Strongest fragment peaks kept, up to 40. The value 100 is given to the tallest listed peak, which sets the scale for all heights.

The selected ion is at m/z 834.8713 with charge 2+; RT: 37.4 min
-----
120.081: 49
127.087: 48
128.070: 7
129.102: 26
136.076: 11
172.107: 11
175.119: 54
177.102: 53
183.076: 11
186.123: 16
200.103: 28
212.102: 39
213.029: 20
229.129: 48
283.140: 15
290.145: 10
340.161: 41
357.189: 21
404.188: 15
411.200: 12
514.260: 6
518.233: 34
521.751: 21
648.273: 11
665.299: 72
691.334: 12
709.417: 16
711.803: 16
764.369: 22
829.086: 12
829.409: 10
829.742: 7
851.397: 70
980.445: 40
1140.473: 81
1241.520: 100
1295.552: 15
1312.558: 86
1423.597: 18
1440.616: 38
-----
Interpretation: GK(+43.01)QATC(+57.02)ESVFNNDR
Match confidence: low, 50%
Alternatives: (+43.01)-GKQATC(+57.02)ESVFNNDR, low, 40%
Measured neutral mass: 1667.728 Da
Matched peaks (best match): Imm-F = 120.081 | int QA-CO = 172.107 | y1 = 175.119 | int QA = 200.103 | b2-NH3 = 212.102 | b2 = 229.129 | y2 = 290.145 | b3-NH3 = 340.161 | b3 = 357.189 | y3 = 404.188 | b4-NH3 = 411.200 | y4 = 518.233 | y5-NH3 = 648.273 | y5 = 665.299 | y12-H2O++ = 711.803 | y6 = 764.369 | y7 = 851.397 | y8 = 980.445 | y9 = 1140.473 | y10 = 1241.520 | y11 = 1312.558 | y12-NH3 = 1423.597 | y12 = 1440.616

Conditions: Origin (species): Dreissena polymorpha. The digestion used trypsin. Spectrometer: Q Exactive.